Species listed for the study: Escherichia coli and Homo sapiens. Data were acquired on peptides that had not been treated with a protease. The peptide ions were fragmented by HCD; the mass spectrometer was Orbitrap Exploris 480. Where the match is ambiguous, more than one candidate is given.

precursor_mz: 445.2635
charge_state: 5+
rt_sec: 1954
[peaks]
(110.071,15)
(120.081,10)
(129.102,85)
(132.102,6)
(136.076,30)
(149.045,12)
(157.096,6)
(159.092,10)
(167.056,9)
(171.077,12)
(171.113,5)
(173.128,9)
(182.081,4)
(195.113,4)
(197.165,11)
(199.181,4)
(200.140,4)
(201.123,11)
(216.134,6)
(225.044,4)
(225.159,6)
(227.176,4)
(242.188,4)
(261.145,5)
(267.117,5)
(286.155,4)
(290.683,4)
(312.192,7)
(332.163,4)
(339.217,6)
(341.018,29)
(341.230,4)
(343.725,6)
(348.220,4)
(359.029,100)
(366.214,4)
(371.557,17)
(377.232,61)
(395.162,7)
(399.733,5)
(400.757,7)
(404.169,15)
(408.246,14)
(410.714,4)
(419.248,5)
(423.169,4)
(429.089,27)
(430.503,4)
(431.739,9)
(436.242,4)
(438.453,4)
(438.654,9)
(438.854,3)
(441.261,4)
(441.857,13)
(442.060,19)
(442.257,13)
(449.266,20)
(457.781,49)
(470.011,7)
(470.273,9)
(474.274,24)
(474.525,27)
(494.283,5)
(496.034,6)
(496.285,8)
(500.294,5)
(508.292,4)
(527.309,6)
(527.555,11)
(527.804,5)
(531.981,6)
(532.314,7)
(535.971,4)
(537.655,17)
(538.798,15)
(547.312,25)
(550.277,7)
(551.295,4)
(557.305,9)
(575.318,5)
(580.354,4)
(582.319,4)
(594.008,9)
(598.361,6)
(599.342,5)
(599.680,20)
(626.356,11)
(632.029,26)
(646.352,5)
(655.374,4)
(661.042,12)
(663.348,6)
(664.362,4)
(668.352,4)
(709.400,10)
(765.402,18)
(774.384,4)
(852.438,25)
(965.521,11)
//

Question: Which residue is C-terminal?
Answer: Asparagine, i.e. N.

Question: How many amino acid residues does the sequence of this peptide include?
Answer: The peptide has 18 residues.

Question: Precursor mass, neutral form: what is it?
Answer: 2221.281 Da, i.e. (m/z − 1.00728) × 5.

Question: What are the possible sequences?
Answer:
- KLSPWIRPDSKVEKIRRN: very strong, 99%

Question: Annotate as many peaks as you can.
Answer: imm W (159.09); b2-NH3 (225.16); b2 (242.19); b3-NH3 (312.19); y5²⁺ (343.73); y8³⁺ (348.22); y9³⁺ (377.23); y6-NH3²⁺ (399.73); y6²⁺ (408.25); parent-NH3⁵⁺ (441.86); parent-NH3⁵⁺ 13C (442.06); parent-NH3⁵⁺ 13C2 (442.26); y7-NH3²⁺ (449.27); y7²⁺ (457.78); y13³⁺ (537.66); b9-NH3²⁺ (538.80); b9²⁺ (547.31); b10-NH3²⁺ (582.32); y14³⁺ (599.68); y15³⁺ (632.03); y16³⁺ (661.04); int(PWIRPD) (765.40)

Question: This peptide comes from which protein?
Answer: Protein arginine N-methyltransferase 5 (PRMT5, O14744, Homo sapiens), residues 85 to 102.

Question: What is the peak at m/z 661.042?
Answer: You are looking at y16³⁺ at m/z 661.042, which corresponds to the last 16 residues (SPWIRPDSKVEKIRRN), charge 3+.

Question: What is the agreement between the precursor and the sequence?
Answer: The mass error is +0.2 ppm, as the calculated m/z is 445.2634.

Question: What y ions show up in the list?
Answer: y5, y6, y7, y8, y9, y13, y14, y15 and y16.